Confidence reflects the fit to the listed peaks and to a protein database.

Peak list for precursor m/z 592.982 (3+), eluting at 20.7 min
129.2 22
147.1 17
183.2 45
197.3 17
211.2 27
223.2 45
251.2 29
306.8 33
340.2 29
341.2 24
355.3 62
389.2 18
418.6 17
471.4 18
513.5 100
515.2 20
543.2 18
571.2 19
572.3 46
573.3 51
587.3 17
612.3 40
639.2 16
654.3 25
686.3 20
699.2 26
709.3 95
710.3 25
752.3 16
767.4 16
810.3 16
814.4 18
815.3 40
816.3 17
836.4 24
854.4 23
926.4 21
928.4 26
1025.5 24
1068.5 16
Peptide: HIPYQIVNIQAMGHR - probable, 90%
Molecular formula: C79H125N25O20S
Intensity explained: 25%
Bond coverage: 5 of 14
Precursor neutral mass: 1775.924 Da
Order taken from the database: H1-I2, P3-I6, N8-I9, A11-R15
Ion assignments:
mz,ion
223.2,a2
251.2,b2
513.5,y9^2
571.2,y5
639.2,b5 or b11^2
699.2,y6
752.3,b6
926.4,y8
1025.5,y9

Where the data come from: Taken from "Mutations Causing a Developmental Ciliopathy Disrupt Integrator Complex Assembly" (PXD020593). The study covers Drosophila melanogaster and Homo sapiens. Sample details: strain: S2. Proteins were digested with trypsin. Which instrument? Orbitrap Fusion. Fragment masses are of low resolution, good to about 0.5 m/z.